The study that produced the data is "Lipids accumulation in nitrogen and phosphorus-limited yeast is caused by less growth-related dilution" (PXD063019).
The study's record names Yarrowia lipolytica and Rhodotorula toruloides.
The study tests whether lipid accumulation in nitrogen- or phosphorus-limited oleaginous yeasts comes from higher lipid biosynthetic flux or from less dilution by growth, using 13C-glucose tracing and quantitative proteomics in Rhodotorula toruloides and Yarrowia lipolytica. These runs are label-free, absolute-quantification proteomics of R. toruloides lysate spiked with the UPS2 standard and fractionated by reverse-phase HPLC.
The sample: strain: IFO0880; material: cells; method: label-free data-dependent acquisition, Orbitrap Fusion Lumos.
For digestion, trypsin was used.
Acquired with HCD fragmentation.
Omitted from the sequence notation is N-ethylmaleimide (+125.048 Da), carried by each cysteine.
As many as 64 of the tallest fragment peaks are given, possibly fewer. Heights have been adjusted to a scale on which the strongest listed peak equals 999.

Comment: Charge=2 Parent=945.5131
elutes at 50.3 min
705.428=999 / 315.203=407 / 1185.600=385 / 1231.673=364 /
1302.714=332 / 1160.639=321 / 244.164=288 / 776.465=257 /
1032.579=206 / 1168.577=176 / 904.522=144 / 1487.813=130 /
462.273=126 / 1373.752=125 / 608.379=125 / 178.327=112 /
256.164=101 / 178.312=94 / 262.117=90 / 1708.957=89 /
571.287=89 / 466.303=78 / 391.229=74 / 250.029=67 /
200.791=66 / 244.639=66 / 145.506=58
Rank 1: IAAFNAAAQQQAPPPVAPK
Estimated probability: 99%
Elemental formula: C86H136N24O24
Calculated mass: 1889.0159 Da
Intensity explained: 84%
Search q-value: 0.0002
Neutral mass: 1889.012 Da
Matched peaks: y7+ at 705.43; y3+ at 315.20; b12+ at 1185.60; y12+ at 1231.67; y13+ at 1302.71; y11+ at 1160.64; y2+ at 244.16; y8+ at 776.47; y10+ at 1032.58; b12-NH3+ at 1168.58; y9+ at 904.52; int PPPVA at 462.27; y14+ at 1373.75; y6+ at 608.38; b3+ at 256.16; int FN at 262.12; b6-NH3+ at 571.29